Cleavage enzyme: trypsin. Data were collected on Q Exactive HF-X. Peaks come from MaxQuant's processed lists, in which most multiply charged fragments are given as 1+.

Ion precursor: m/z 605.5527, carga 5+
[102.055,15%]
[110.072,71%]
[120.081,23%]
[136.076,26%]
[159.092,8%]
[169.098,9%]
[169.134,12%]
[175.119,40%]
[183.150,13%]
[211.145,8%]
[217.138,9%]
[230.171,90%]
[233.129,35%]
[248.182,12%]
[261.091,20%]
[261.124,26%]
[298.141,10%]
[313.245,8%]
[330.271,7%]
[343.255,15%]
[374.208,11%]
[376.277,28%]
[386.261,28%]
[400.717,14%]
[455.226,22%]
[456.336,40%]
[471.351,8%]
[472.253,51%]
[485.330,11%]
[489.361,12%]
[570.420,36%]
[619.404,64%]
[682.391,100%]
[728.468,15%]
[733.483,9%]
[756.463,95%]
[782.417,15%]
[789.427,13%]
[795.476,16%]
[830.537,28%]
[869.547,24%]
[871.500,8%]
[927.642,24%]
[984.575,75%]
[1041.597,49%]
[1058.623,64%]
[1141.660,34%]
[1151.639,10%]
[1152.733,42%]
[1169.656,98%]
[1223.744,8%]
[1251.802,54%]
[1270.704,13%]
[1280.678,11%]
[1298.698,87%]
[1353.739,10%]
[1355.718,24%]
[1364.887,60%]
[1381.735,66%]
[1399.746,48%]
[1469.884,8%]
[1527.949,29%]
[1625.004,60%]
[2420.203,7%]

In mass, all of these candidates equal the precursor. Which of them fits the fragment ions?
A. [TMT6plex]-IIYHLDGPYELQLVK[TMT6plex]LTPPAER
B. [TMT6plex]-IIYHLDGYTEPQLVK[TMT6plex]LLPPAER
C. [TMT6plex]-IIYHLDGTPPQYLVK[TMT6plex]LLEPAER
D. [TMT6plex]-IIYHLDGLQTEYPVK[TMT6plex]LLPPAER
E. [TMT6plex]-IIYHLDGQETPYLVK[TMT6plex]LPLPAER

The answer is E, [TMT6plex]-IIYHLDGQETPYLVK[TMT6plex]LPLPAER. Series b and y, matched ions: 9 for A, 14 for B, 9 for C, 14 for D and 19 for E.

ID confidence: very high, 99%
Identified fragments:
175.119: y1
472.253: y4
682.391: y6
795.476: y7
1152.733: y8
1251.802: y9
1364.887: y10
1527.949: y11
1625.004: y12
343.255: b1
456.336: b2
619.404: b3
756.463: b4
869.547: b5
984.575: b6
1041.597: b7
1169.656: b8
1298.698: b9
1399.746: b10
455.226: y4-NH3
1151.639: b8-H2O
1280.678: b9-H2O
1381.735: b10-H2O
728.468: a4
1141.660: a8
1270.704: a9
169.098: internal PA
183.150: internal LP-CO
211.145: internal LP
233.129: internal PY-CO
261.124: internal PY
298.141: internal PAE
374.208: internal PYL
471.351: internal K[TMT6plex]L
570.420: internal LVK[TMT6plex]
733.483: internal YLVK[TMT6plex]
830.537: internal PYLVK[TMT6plex]
102.055: immonium E
110.072: immonium H
136.076: immonium Y
230.171: tag ion